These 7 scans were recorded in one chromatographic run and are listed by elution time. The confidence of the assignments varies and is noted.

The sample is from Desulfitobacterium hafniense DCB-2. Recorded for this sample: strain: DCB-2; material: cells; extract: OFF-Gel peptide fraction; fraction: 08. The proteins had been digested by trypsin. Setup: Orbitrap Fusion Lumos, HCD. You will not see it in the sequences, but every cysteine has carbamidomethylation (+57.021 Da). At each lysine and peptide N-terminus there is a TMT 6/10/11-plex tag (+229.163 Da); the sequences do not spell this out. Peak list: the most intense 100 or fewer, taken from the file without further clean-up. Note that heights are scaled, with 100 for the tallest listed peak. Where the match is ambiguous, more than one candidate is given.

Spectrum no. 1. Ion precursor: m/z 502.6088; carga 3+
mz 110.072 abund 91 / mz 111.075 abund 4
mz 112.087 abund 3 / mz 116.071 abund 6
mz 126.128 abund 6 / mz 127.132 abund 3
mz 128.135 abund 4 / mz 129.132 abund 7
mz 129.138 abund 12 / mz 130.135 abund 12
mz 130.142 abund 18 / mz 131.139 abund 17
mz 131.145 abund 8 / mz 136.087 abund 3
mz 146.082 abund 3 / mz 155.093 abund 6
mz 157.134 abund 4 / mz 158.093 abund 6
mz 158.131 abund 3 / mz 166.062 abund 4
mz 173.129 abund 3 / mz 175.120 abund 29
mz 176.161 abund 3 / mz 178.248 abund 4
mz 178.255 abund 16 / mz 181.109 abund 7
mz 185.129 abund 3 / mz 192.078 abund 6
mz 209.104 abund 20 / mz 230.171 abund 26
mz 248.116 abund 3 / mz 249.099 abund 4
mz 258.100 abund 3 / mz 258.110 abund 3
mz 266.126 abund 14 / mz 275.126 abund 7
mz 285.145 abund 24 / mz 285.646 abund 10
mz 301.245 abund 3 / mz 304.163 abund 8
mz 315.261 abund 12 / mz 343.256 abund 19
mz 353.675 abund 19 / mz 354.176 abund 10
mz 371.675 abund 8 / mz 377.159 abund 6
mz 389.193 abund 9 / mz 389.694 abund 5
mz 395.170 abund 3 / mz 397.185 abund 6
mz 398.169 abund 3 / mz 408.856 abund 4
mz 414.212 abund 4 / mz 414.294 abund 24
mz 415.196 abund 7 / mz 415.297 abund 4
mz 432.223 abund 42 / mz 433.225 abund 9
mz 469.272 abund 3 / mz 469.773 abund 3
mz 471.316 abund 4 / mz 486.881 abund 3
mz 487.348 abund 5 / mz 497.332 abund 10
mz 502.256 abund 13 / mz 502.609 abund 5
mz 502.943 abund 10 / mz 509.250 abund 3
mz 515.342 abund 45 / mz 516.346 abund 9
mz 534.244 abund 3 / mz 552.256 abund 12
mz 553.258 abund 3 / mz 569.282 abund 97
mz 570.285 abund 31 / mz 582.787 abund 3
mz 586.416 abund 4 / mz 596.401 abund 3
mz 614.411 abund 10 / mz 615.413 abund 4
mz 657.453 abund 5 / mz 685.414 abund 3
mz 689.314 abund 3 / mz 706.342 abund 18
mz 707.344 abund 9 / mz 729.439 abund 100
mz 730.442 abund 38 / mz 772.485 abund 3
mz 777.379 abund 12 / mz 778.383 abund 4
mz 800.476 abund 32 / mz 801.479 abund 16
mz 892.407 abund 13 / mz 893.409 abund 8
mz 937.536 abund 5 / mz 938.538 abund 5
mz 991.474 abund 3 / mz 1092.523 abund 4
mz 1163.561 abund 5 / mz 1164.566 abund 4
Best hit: IATVDAHHQER 0.75
Matched peaks:
mz,ion
110.072,imm H
111.075,imm H M+1
112.087,imm R-NH3
126.128,reporter ion
127.132,reporter ion
128.135,reporter ion
129.132,reporter ion
129.138,reporter ion
130.135,reporter ion
130.142,reporter ion
131.139,reporter ion
131.145,reporter ion
158.093,y1-NH3
175.120,y1
181.109,internal AH-CO
209.104,internal AH
230.171,tag ion
258.110,internal QE
266.126,internal HQ
275.126,internal HH
285.145,y4 2+
285.646,y4 2+ M+1
304.163,y2
315.261,a1
343.256,b1
353.675,y5 2+
354.176,y5 2+ M+1
377.159,internal HQE-H2O
389.193,y6 2+
389.694,y6 2+ M+1
395.170,internal HQE
414.212,y3-H2O
414.294,b2
415.196,y3-NH3
415.297,b2 M+1
432.223,y3
433.225,y3 M+1
469.272,b7 2+
469.773,b7 2+ M+1
487.348,a3
497.332,b3-H2O
502.609,prec 3+
515.342,b3
516.346,b3 M+1
552.256,y4-NH3
553.258,y4-NH3 M+1
569.282,y4
570.285,y4 M+1
586.416,a4
596.401,b4-H2O
614.411,b4
615.413,b4 M+1
689.314,y5-NH3
706.342,y5
707.344,y5 M+1
729.439,b5
730.442,b5 M+1
772.485,a6
777.379,y6
778.383,y6 M+1
800.476,b6
801.479,b6 M+1
892.407,y7
893.409,y7 M+1
937.536,b7
938.538,b7 M+1
991.474,y8
1092.523,y9
1163.561,y10
1164.566,y10 M+1

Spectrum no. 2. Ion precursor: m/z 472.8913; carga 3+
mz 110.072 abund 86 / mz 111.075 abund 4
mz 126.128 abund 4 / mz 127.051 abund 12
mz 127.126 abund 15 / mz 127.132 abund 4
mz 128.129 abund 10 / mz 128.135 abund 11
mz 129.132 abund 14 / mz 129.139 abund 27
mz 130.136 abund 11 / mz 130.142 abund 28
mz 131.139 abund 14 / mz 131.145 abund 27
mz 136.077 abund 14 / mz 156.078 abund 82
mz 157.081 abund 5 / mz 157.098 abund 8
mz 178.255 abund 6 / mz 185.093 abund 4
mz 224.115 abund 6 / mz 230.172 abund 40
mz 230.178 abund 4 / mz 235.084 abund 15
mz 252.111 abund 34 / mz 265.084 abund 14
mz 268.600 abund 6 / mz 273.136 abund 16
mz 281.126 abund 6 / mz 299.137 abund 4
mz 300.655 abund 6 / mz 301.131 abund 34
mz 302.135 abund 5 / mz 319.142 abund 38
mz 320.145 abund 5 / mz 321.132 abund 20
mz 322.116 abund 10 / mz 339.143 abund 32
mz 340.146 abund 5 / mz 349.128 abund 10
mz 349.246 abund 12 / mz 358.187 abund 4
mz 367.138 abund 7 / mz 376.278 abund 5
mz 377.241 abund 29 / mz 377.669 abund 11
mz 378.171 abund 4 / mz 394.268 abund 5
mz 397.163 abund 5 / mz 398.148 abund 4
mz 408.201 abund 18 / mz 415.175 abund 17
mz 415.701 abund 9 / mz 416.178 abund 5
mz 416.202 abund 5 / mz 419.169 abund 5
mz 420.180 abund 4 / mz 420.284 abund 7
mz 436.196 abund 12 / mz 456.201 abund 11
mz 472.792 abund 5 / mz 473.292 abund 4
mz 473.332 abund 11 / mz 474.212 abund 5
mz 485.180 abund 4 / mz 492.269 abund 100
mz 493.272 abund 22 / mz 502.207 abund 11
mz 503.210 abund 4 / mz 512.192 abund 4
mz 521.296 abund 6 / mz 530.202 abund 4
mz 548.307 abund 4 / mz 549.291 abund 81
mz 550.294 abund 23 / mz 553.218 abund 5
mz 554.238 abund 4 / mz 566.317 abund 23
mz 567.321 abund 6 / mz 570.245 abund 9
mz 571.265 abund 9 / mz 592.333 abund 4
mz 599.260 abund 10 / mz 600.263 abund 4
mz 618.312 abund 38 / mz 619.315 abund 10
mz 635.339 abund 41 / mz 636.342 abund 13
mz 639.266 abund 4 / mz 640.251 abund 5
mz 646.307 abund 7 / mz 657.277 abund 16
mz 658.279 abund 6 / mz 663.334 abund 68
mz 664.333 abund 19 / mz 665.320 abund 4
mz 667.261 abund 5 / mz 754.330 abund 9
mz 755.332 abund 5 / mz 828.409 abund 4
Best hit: FDGNPSNHYH 0.99
Precursor mass error: +7.0 ppm
Matched intensity: 78%
Matched peaks:
mz,ion
110.072,imm H
111.075,imm H M+1
126.128,reporter ion
127.126,reporter ion
127.132,reporter ion
128.129,reporter ion
128.135,reporter ion
129.132,reporter ion
129.139,reporter ion
130.136,reporter ion
130.142,reporter ion
131.139,reporter ion
131.145,reporter ion
136.077,imm Y
156.078,y1
157.081,y1 M+1
157.098,internal PS-CO
185.093,internal PS
224.115,internal NH-CO
230.172,tag ion
252.111,internal NH
281.126,internal NPS-H2O
299.137,internal NPS
301.131,y2-H2O
302.135,y2-H2O M+1
319.142,y2
320.145,y2 M+1
321.132,internal SNH-H2O
339.143,internal SNH
340.146,internal SNH M+1
349.246,a1
377.241,b1
377.669,y6 2+
378.171,y6 2+ M+1
415.175,internal NHY
416.178,internal NHY M+1
436.196,internal PSNH
456.201,y3
492.269,b2
493.272,b2 M+1
502.207,internal SNHY
503.210,internal SNHY M+1
521.296,a3
549.291,b3
550.294,b3 M+1
553.218,y4-NH3
570.245,y4
599.260,internal PSNHY
600.263,internal PSNHY M+1
635.339,a4
636.342,a4 M+1
639.266,y5-H2O
640.251,y5-NH3
646.307,b4-NH3
657.277,y5
658.279,y5 M+1
663.334,b4
664.333,b4 M+1
754.330,y6
755.332,y6 M+1

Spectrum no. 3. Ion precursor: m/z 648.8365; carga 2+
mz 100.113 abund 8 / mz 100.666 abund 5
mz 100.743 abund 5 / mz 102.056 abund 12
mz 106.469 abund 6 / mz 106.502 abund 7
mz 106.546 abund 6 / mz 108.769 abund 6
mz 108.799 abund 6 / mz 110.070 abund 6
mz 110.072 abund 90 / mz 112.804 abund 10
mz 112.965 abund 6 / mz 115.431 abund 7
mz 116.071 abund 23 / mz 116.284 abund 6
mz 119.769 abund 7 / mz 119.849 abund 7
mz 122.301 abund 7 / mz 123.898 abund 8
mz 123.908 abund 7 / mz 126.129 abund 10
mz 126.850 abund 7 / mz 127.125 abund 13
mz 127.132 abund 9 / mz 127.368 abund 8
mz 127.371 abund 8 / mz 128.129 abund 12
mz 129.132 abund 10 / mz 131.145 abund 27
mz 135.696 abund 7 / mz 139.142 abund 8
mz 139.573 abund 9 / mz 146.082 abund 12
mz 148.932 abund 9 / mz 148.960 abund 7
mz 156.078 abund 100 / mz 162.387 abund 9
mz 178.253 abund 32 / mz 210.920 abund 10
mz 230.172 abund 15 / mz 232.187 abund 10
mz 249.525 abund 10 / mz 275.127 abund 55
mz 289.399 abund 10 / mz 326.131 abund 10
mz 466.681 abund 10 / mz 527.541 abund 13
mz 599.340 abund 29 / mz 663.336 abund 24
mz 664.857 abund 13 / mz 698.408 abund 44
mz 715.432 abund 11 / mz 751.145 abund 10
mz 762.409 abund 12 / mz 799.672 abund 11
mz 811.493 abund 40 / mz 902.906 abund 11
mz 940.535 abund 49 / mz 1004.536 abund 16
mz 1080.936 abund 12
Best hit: AM[Oxidation]GASVLEHH 0.45
Matched peaks:
mz,ion
102.056,imm E
110.072,imm H
126.129,reporter ion
127.125,reporter ion
127.132,reporter ion
128.129,reporter ion
129.132,reporter ion
131.145,reporter ion
156.078,y1
230.172,tag ion
275.127,y2-H2O
663.336,b5
698.408,b6-CH4SO
762.409,b6
811.493,b7-CH4SO
940.535,b8-CH4SO
1004.536,b8

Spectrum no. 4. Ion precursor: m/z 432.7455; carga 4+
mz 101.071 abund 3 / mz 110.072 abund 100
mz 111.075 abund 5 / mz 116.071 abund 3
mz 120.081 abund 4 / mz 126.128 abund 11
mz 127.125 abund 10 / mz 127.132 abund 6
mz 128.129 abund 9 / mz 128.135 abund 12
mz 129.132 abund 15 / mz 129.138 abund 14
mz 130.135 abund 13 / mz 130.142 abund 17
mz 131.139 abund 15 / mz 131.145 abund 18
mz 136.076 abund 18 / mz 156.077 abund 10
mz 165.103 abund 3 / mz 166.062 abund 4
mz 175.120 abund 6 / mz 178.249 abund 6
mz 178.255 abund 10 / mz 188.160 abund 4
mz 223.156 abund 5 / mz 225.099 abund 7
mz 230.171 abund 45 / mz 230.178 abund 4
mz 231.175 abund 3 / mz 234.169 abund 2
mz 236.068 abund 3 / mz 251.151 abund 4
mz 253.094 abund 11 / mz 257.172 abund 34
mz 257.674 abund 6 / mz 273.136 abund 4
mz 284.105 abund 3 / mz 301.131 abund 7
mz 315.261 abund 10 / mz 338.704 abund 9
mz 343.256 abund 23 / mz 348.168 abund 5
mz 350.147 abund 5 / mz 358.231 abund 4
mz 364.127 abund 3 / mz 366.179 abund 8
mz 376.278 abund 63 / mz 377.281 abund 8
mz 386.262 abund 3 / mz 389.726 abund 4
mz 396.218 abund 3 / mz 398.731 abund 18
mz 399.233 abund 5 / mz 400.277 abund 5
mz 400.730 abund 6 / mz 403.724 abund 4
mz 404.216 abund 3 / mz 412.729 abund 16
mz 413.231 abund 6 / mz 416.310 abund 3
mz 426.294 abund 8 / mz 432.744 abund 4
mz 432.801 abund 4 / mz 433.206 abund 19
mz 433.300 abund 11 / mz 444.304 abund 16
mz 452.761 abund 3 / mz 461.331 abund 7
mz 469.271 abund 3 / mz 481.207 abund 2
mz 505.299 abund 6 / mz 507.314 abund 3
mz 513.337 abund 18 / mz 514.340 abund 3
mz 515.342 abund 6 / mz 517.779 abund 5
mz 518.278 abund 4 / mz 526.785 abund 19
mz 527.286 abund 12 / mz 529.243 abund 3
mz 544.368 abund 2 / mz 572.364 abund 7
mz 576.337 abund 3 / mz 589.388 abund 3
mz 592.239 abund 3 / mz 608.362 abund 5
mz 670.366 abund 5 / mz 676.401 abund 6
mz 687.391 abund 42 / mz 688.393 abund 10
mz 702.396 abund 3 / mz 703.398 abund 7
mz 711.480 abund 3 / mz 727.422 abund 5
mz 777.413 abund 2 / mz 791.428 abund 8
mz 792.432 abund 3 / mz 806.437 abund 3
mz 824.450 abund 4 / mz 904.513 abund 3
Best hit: LTQDHLDYHK 0.99
Precursor mass error: +7.0 ppm
Matched intensity: 78%
Matched peaks:
mz,ion
101.071,imm Q
110.072,imm H
111.075,imm H M+1
126.128,reporter ion
127.125,reporter ion
127.132,reporter ion
128.129,reporter ion
128.135,reporter ion
129.132,reporter ion
129.138,reporter ion
130.135,reporter ion
130.142,reporter ion
131.139,reporter ion
131.145,reporter ion
136.076,imm Y
223.156,internal HL-CO
225.099,internal DH-CO
230.171,tag ion
231.175,tag ion M+1
251.151,internal HL
253.094,internal DH
257.172,y2 2+
257.674,y2 2+ M+1
273.136,internal YH-CO
301.131,internal YH
315.261,a1
338.704,y3 2+
343.256,b1
366.179,internal DHL
376.278,y1
377.281,y1 M+1
396.218,y4 2+
403.724,b5-H2O 2+
404.216,b5-NH3 2+
412.729,b5 2+
413.231,b5 2+ M+1
416.310,a2
426.294,b2-H2O
432.744,prec 4+
444.304,b2
452.761,y5 2+
469.271,b6 2+
481.207,internal DHLD
513.337,y2
514.340,y2 M+1
517.779,b7-H2O 2+
518.278,b7-H2O 2+ M+1
526.785,b7 2+
527.286,b7 2+ M+1
529.243,internal HLDY
544.368,a3
572.364,b3
670.366,b4-NH3
676.401,y3
687.391,b4
688.393,b4 M+1
791.428,y4
792.432,y4 M+1
806.437,b5-H2O
824.450,b5
904.513,y5

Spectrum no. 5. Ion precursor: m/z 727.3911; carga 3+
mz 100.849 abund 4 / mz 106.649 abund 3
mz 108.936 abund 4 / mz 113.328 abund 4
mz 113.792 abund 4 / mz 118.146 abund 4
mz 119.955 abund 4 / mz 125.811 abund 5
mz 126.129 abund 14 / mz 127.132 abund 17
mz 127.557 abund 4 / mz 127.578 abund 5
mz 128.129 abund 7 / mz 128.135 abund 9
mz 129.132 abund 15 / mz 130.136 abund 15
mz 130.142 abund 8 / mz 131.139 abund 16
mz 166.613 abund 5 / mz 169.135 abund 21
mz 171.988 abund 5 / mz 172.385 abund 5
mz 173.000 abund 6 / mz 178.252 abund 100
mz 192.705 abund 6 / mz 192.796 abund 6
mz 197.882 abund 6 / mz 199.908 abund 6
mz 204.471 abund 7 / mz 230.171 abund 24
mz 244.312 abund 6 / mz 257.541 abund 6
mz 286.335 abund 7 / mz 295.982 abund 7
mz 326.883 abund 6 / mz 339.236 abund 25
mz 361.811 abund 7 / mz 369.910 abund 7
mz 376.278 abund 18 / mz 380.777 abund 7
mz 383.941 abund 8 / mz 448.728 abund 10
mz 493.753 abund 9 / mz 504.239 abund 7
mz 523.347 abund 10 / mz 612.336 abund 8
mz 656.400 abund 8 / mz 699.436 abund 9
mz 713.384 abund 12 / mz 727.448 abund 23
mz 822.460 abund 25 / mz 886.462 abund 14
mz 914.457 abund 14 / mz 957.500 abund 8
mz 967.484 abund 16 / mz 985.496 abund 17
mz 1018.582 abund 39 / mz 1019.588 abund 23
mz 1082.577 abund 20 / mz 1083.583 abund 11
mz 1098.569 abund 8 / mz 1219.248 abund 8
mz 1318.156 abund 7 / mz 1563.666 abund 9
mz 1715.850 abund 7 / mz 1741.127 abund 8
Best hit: H[Oxidation]ATGTSNAIPVSEM[Oxidation]FK 0.70
Matched peaks:
mz,ion
126.129,reporter ion
127.132,reporter ion
128.129,reporter ion
128.135,reporter ion
129.132,reporter ion
130.136,reporter ion
130.142,reporter ion
131.139,reporter ion
230.171,tag ion
376.278,y1
448.728,b7-H2O 2+
523.347,y2
612.336,b4
713.384,b5
822.460,y5-CH4SO
886.462,y5
914.457,b7
957.500,a8
967.484,b8-H2O
985.496,b8
1018.582,y7-CH4SO
1019.588,y7-CH4SO M+1
1082.577,y7
1083.583,y7 M+1
1098.569,b9

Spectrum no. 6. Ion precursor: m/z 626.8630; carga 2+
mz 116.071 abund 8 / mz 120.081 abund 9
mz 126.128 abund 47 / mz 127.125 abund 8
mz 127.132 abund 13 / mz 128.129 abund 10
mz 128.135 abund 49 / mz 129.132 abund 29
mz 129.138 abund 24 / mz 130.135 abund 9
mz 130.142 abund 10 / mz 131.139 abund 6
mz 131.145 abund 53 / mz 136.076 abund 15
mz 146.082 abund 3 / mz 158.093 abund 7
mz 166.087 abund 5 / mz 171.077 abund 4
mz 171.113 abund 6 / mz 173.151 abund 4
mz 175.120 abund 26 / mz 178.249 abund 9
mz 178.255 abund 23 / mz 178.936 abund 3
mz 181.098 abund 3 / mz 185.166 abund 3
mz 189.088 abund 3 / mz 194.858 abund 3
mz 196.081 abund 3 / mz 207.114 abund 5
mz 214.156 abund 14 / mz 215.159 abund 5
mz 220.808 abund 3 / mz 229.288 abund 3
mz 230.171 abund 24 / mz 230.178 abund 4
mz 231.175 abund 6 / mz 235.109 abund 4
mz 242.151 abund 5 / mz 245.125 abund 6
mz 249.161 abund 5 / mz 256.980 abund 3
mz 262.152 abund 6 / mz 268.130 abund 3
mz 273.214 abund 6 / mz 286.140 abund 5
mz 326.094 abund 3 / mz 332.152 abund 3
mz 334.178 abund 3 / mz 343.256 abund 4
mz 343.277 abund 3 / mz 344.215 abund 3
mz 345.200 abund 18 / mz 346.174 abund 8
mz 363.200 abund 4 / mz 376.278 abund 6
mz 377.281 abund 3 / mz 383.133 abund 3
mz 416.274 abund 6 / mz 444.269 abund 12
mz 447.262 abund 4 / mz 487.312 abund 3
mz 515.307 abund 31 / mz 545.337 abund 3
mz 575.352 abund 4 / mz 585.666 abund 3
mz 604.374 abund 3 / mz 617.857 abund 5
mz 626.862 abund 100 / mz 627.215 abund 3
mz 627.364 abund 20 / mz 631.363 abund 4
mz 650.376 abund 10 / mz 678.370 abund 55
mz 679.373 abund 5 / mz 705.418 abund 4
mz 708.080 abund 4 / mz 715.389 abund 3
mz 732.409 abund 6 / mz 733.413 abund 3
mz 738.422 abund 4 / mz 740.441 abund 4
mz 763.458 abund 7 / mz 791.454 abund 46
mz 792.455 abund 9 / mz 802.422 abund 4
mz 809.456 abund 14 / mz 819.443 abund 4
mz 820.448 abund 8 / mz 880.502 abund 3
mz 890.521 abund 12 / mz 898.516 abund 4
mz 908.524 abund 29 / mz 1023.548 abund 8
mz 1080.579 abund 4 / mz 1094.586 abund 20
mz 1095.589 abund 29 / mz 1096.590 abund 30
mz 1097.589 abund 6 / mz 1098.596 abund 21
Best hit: DVAYLVTSR 0.99
Precursor mass error: +7.1 ppm
Matched intensity: 70%
Matched peaks:
mz,ion
126.128,reporter ion
127.125,reporter ion
127.132,reporter ion
128.129,reporter ion
128.135,reporter ion
129.132,reporter ion
129.138,reporter ion
130.135,reporter ion
130.142,reporter ion
131.139,reporter ion
131.145,reporter ion
136.076,imm Y
158.093,y1-NH3
171.077,internal TS-H2O
171.113,internal VA
175.120,y1
189.088,internal TS
207.114,internal AY-CO
230.171,tag ion
231.175,tag ion M+1
235.109,internal AY
245.125,y2-NH3
262.152,y2
334.178,internal VAY
345.200,b1
346.174,y3-NH3
363.200,y3
416.274,a2
444.269,b2
447.262,internal VAYL
487.312,a3
515.307,b3
575.352,y5
617.857,prec-H2O 2+
626.862,prec 2+
627.364,prec 2+ M+1
650.376,a4
678.370,b4
679.373,b4 M+1
738.422,y6
763.458,a5
791.454,b5
792.455,b5 M+1
809.456,y7
890.521,b6
908.524,y8

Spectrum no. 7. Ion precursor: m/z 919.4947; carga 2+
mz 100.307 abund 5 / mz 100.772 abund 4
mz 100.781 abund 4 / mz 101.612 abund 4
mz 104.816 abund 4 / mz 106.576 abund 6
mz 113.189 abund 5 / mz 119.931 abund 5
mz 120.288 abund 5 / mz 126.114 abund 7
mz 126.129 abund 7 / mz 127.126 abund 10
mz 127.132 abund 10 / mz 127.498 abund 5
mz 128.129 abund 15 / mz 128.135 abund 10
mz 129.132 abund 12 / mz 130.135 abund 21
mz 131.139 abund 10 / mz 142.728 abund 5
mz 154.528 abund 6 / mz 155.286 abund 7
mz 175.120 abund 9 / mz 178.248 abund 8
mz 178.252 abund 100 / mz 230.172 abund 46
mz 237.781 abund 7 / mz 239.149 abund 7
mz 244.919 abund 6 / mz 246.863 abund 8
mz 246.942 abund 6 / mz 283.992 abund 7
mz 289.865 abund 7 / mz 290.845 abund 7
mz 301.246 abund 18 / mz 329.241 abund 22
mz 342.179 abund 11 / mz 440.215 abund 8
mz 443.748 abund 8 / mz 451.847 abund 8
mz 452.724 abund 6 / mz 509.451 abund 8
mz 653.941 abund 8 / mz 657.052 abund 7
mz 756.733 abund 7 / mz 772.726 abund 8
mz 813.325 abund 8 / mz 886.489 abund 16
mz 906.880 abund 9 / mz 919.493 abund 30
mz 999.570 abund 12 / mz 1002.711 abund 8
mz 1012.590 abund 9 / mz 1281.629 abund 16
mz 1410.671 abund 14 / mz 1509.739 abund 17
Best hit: VVEGTNGLFVAM[Oxidation]P[Oxidation]SR 0.25
Matched peaks:
mz,ion
126.129,reporter ion
127.126,reporter ion
127.132,reporter ion
128.129,reporter ion
128.135,reporter ion
129.132,reporter ion
130.135,reporter ion
131.139,reporter ion
175.120,y1
230.172,tag ion
301.246,a1
329.241,b1
886.489,b7
919.493,prec 2+
999.570,b8
1281.629,y12
1410.671,y13
1509.739,y14